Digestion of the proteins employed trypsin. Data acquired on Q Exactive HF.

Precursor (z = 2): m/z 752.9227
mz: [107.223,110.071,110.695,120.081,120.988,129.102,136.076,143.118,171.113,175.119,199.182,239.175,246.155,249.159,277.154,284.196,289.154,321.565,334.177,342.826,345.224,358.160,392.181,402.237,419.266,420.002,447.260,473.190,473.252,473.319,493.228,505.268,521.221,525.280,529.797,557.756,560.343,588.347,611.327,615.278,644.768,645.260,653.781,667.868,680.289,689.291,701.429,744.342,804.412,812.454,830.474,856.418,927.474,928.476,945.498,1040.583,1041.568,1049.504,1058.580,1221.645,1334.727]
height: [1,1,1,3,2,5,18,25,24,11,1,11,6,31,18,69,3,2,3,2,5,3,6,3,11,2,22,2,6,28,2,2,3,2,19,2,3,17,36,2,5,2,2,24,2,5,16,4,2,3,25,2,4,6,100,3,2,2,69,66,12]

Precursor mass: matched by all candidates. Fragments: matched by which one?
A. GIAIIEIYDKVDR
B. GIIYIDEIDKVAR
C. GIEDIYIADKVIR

Candidate B: GIIYIDEIDKVAR. b and y ion matches: 4 for A, 20 for B and 6 for C.

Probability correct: 0.99
Peak annotations: 136.076 -> immonium Y | 143.118 -> a2 | 171.113 -> b2 | 175.119 -> y1 | 246.155 -> y2 | 249.159 -> internal-IY-CO | 277.154 -> internal-IY | 284.196 -> b3 | 345.224 -> y3 | 358.160 -> internal-IDE | 392.181 -> internal-YID | 419.266 -> a4 | 447.260 -> b4 | 473.190 -> internal-DEID | 473.252 -> y8²⁺ | 473.319 -> y4 | 505.268 -> internal-IYID | 521.221 -> internal-YIDE | 529.797 -> y9²⁺ | 560.343 -> b5 | 588.347 -> y5 | 611.327 -> y10²⁺ | 667.868 -> y11²⁺ | 701.429 -> y6 | 804.412 -> b7 | 812.454 -> y7-H2O | 830.474 -> y7 | 928.476 -> y8-NH3 | 945.498 -> y8 | 1058.580 -> y9 | 1221.645 -> y10 | 1334.727 -> y11